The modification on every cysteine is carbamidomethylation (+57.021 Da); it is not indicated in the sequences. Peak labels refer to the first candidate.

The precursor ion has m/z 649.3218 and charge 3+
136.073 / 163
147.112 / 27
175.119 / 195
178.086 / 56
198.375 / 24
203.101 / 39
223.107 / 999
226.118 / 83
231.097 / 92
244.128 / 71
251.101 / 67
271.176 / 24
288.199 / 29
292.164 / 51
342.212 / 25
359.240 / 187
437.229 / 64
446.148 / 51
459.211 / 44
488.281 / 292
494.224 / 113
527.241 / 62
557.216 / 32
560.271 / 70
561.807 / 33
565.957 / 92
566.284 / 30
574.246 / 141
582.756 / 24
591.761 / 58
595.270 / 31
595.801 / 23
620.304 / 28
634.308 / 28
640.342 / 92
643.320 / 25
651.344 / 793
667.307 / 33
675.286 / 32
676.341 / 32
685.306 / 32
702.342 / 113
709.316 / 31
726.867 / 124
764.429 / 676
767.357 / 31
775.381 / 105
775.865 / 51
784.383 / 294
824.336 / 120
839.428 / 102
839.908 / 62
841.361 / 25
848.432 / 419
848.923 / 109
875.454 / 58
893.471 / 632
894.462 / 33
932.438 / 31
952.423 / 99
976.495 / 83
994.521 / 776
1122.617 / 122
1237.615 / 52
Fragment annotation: y1 175.119 | y2 288.199 | y3 359.240 | y4 488.281 | y5 651.344 | y6 764.429 | y7 893.471 | y8 994.521 | y9 1122.617 | y9^2 561.807 | y11^2 676.341 | y12^2 726.867 | y13^2 784.383 | y14^2 848.432 | y14^3 565.957 | b2 251.101 | b4 494.224 | b5 595.270 | b6 709.316 | b7 824.336 | b8 952.423 | b9^2 527.241 | b10^2 591.761 | y2-17 271.176 | y3-17 342.212 | y5-17 634.308 | y7-18 875.454 | y8-18 976.495 | y13-18^2 775.381 | y13-17^2 775.865 | y14-18^2 839.428 | y14-17^2 839.908 | b10-18^2 582.756 | a2 223.107 | p-18^3 643.320 | int(TE-28) 203.101 | int(TE) 231.097 | int(KD) 244.128 | int(YK) 292.164 | int(DTND) 446.148 | imm. Y 136.073
Rank 1: SYKDTNDKTELYEALR (confident)
PTMs: none
Mass error: +0.4 ppm
Explained intensity: 86%
Cleavages seen: 14 of 15
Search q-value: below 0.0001
Observed mass: 1944.944 Da
Residues the ladder does not order: S1-Y2

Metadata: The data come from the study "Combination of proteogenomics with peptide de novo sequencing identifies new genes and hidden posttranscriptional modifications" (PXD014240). The origin of the sample is Sordaria macrospora. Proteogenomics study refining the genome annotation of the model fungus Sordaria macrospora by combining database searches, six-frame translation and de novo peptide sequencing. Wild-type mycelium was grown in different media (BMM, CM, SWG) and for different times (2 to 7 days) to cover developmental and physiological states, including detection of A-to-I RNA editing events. Sample details: strain: R19027 (wild type); genotype: wild type; genome: PRJNA391581; material: mycelium; time: 7 days; medium: BMM liquid medium; method: trypsin digestion, pH 8. The protease here was trypsin.